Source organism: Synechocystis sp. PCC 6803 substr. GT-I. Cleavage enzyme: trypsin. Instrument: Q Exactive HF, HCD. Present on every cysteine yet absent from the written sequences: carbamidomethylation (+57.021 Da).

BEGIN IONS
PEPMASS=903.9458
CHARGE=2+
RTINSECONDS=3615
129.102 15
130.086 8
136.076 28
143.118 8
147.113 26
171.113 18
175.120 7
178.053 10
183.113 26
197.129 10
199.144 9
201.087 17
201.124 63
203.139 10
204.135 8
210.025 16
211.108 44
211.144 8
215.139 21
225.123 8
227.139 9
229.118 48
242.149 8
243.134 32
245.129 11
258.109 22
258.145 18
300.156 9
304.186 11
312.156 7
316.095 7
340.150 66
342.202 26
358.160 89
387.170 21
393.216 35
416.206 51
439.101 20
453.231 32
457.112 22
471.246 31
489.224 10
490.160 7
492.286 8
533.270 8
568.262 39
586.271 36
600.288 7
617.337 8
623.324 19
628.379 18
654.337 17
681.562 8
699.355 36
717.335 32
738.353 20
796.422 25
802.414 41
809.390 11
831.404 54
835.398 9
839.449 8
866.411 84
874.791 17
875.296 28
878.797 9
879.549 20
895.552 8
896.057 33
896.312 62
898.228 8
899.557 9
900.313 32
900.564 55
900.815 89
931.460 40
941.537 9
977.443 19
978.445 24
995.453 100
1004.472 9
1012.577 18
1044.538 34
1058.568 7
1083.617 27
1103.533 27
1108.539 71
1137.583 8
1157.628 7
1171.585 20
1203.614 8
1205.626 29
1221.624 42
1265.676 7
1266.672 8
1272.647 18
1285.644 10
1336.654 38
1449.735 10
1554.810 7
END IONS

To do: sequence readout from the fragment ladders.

The precursor at m/z 903.9458, charge 2+, has a neutral mass of 1805.877 Da.

y ladder, read from the C-terminal end, beginning with water plus a proton (19.018):
y1 147.113: +128.095 = K
y3 393.216: +246.103 = possibly M(+15.99) + V (order not shown)
y4 492.286: +99.070 = V
y5 623.324: +131.038 = M
y6 738.353: +115.029 = D
y7 809.390: +71.037 = A
y8 866.411: +57.021 = G
y9 995.453: +129.042 = E
y10 1108.539: +113.086 = L/I
y11 1221.624: +113.085 = L/I
y12 1336.654: +115.030 = D
y13 1449.735: +113.081 = L/I
Final y -> MH+: 357.15 = residues not identified by this step

Beginning at a proton (1.007), read the b ions from the N-terminus:
b2 229.118: +228.111 = possibly D + L/I, or E + V, or M + P (order not shown)
b3 358.160: +129.042 = E
b4 471.246: +113.086 = L/I
b5 586.271: +115.025 = D
b6 699.355: +113.084 = L/I

These singly charged ions give only part of the sequence: [228.111]ELDLLEGADMV[246.103]K. Leu and Ile weigh the same, so both are written L.

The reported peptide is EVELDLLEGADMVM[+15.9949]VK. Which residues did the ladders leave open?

228.111: EV, 228.111 by calculation
246.103: M[+15.9949]V, 246.104 by calculation
Whole peptide: calculated 1805.879 Da, measured 1805.877.

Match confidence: firm
Matched peaks:
m/z 129.102: y1-H2O
m/z 130.086: y1-NH3
m/z 147.113: y1
m/z 201.124: a2
m/z 211.108: b2-H2O
m/z 215.139: int(EL-CO)
m/z 225.123: int(EL-H2O)
m/z 229.118: b2
m/z 243.134: int(EL)
m/z 258.109: int(EGA)
m/z 300.156: int(LEG)
m/z 340.150: b3-H2O
m/z 342.202: int(VEL)
m/z 358.160: b3
m/z 393.216: y3
m/z 453.231: b4-H2O
m/z 471.246: b4
m/z 489.224: y9-H2O^2
m/z 492.286: y4
m/z 568.262: b5-H2O
m/z 586.271: b5
m/z 623.324: y5
m/z 699.355: b6
m/z 738.353: y6
m/z 802.414: y8-CH4SO
m/z 809.390: y7
m/z 866.411: y8
m/z 931.460: y9-CH4SO
m/z 977.443: y9-H2O
m/z 995.453: y9
m/z 1044.538: y10-CH4SO
m/z 1108.539: y10
m/z 1157.628: y11-CH4SO
m/z 1203.614: y11-H2O
m/z 1221.624: y11
m/z 1272.647: y12-CH4SO
m/z 1336.654: y12
m/z 1449.735: y13